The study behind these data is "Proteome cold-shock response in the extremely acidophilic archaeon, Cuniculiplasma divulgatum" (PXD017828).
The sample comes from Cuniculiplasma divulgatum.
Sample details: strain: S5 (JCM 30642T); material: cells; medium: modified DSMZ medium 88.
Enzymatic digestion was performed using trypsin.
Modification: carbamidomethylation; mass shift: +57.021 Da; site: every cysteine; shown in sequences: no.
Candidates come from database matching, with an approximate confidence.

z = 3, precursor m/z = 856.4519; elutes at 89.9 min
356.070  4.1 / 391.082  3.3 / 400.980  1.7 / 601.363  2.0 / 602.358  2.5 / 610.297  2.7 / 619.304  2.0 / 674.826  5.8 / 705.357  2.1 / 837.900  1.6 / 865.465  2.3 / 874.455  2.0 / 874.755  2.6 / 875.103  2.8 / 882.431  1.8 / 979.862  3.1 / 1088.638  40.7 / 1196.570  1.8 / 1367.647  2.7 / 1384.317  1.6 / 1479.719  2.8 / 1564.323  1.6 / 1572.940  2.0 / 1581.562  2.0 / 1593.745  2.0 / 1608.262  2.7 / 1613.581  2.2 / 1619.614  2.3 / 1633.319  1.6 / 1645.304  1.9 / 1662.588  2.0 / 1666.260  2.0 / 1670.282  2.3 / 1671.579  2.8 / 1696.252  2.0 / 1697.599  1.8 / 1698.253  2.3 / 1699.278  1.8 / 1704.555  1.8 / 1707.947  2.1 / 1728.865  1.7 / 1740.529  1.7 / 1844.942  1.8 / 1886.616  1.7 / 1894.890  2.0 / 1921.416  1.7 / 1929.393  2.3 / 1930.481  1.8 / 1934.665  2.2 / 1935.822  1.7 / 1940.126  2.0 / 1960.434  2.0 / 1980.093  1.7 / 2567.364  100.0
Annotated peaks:
y5 602.358
y9 1088.638
y10++ +L 601.363
b6 705.357
b14 1479.719
precursor 2567.364
Sequences that fit:
1) IGYEELSSSAVTELPYILENIVK	60%
Observed mass: 2566.334 Da